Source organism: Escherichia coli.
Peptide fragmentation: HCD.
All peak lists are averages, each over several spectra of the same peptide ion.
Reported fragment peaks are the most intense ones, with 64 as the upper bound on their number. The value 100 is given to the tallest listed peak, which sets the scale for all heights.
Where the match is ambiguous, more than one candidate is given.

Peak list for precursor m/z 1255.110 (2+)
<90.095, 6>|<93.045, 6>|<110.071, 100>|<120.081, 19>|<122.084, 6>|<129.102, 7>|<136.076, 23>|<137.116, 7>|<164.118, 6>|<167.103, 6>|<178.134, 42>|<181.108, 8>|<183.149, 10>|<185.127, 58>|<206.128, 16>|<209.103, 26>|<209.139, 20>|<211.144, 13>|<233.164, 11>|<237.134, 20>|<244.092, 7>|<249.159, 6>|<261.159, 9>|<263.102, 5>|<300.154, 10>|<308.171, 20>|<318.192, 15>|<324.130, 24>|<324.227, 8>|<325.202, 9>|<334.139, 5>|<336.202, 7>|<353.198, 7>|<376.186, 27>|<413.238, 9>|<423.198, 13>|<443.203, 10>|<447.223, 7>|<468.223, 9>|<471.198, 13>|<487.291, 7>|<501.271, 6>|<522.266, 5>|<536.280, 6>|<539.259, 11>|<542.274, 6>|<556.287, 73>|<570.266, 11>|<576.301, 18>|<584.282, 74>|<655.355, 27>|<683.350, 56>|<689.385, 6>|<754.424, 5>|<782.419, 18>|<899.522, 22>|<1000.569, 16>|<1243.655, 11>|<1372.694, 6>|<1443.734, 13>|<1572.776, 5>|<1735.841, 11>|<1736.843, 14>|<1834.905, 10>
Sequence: LFDAHVVYEAEN(deam)ETPLLYIDR(cit)
ID confidence: 0.90
Molecular formula: C115H169N25O38 | Theoretical neutral mass: 2508.2060 Da | Bond coverage: 6 of 20 | Source protein: 3-isopropylmalate dehydratase large subunit (leuC, P0A6A6) | Protein positions: 9-29 | Organism: Escherichia coli | Stretches of unproven order: L1-F2, Y8-R21
What each peak is:
- 261.159: b2 +LF
- 376.186: b3 +D
- 447.223: b4 +A
- 584.282: b5 +H
- 683.350: b6 +V
- 782.419: b7 +V
- 233.164: a2
- 556.287: a5
- 655.355: a6
- 754.424: a7
- 308.171: internal AHV
- 324.130: internal DAH
- 324.227: internal PLL
- 334.139: internal FDA
- 336.202: internal HVV
- 423.198: internal DAHV
- 471.198: internal FDAH
- 487.291: internal PLLY
- 110.071: imm(H)
- 120.081: imm(F)
- 136.076: imm(Y)